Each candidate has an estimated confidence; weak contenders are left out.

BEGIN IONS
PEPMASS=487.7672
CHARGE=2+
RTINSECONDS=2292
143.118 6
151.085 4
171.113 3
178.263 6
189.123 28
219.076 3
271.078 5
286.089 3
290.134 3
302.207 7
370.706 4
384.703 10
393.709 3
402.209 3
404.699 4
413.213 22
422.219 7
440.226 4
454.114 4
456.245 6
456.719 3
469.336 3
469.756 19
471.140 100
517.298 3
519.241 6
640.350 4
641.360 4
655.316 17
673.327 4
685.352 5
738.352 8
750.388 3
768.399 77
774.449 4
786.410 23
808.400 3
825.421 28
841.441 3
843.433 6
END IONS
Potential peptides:
- EATRTNIGI (99%)
Formula: C40H71N13O15 | Mass error: +0.6 ppm | Intensity explained: 54% | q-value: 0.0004 | Protein: Rho GTPase-activating protein 29 (ARHGAP29, Q52LW3) | Observed mass: 973.520 Da
Interpreted peaks:
* 171.113 = y2-H2O
* 189.123 = y2
* 302.207 = y3
* 384.703 = b7-H2O²⁺
* 393.709 = b7²⁺
* 413.213 = b8-H2O²⁺
* 422.219 = b8²⁺
* 440.226 = b4-H2O
* 517.298 = y5
* 655.316 = b6-H2O
* 673.327 = b6
* 768.399 = b7-H2O
* 774.449 = y7
* 786.410 = b7
* 825.421 = b8-H2O
* 843.433 = b8

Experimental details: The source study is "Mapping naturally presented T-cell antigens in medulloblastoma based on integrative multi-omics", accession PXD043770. Derived from Homo sapiens. Sample details: material: brain tumor tissue; clinical group: medulloblastoma; extract: HLA class I immunoprecipitation (W6/32). Peptides analyzed as is, no protease digest. Instrument: Orbitrap Fusion Lumos, CID.